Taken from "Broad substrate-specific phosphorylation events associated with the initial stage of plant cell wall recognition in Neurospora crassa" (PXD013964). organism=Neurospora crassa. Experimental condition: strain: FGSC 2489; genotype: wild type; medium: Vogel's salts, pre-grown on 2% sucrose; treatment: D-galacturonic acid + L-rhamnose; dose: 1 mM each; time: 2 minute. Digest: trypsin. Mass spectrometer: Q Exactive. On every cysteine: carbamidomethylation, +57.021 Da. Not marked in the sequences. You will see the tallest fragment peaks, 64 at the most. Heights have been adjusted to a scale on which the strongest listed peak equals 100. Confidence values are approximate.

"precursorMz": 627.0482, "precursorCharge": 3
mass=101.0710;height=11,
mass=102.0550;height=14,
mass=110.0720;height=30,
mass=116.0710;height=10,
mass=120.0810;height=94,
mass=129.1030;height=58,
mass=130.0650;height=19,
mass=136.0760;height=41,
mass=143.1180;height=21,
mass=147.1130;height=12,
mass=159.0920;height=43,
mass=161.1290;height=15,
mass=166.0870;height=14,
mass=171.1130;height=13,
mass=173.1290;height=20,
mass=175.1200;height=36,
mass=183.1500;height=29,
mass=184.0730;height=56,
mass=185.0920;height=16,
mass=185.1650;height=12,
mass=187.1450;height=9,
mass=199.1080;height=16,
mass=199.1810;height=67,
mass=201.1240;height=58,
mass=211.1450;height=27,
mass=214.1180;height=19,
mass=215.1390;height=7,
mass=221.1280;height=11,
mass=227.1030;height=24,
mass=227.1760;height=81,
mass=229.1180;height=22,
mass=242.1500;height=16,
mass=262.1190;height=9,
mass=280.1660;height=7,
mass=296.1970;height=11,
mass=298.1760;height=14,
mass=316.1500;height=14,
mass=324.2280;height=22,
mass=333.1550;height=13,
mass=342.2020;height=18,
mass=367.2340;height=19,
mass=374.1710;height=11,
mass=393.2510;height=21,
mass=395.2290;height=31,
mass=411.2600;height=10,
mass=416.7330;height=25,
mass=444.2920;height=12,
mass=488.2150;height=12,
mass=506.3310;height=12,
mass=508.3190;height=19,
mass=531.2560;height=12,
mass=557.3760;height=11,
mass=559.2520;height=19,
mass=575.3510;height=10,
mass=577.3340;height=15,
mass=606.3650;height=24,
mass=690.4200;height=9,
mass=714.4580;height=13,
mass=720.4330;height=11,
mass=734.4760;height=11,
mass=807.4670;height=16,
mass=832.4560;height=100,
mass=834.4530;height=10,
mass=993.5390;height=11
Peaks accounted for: none made
Top candidate: none found
Measured neutral mass: 1878.123 Da